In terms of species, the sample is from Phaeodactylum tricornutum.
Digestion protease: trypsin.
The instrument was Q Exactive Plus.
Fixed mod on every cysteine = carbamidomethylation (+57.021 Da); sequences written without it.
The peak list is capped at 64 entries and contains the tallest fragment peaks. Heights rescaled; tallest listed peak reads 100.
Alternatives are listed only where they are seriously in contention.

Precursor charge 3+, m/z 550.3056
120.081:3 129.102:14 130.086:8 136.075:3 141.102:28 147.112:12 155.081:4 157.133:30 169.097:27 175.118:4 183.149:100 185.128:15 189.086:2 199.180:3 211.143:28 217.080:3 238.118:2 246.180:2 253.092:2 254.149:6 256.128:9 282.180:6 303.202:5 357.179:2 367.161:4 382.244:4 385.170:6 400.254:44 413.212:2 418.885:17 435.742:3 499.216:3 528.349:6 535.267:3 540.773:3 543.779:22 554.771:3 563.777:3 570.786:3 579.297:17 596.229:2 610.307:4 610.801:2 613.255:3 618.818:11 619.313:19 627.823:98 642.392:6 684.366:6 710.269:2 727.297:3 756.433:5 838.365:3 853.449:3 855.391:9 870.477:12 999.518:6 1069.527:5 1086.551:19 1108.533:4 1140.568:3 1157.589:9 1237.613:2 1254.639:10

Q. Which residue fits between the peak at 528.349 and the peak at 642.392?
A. The spacing comes out at 114.043. That corresponds to asparagine (N), residue mass 114.043.

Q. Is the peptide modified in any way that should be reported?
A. No, none to report.

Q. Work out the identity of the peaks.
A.
- 147.112: y1
- 246.180: y2
- 303.202: y3
- 400.254: y4
- 528.349: y5
- 642.392: y6
- 756.433: y7
- 870.477: y8
- 435.742: y8++
- 999.518: y9
- 1086.551: y10
- 543.779: y10++
- 1157.589: y11
- 579.297: y11++
- 1254.639: y12
- 627.823: y12++
- 684.366: y13++
- 185.128: b2
- 282.180: b3
- 129.102: y1-H2O
- 130.086: y1-NH3
- 382.244: y4-H2O
- 853.449: y8-NH3
- 1069.527: y10-NH3
- 535.267: y10-NH3++
- 1140.568: y11-NH3
- 570.786: y11-NH3++
- 1237.613: y12-NH3
- 618.818: y12-H2O++
- 619.313: y12-NH3++
- 157.133: a2
- 141.102: int AP-CO
- 155.081: int PG
- 169.097: int AP
- 183.149: int PL-CO
- 189.086: int SE-CO
- 211.143: int PL
- 217.080: int SE
- 238.118: int PAS-H2O
- 254.149: int PGV
- 256.128: int PAS
- 385.170: int PASE
- 499.216: int PASEN
- 613.255: int PASENN

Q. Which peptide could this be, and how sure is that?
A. LAPLPASENNNKPGVK
Match confidence: 99%

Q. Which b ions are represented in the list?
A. b2 and b3.

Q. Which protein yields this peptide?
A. Uncharacterized protein (PHATR_44054, B5Y576), residues 125 to 140.

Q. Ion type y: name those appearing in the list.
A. y1, y2, y3, y4, y5, y6, y7, y8, y9, y10, y11, y12 and y13.

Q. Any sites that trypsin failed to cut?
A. Missed cleavages: none.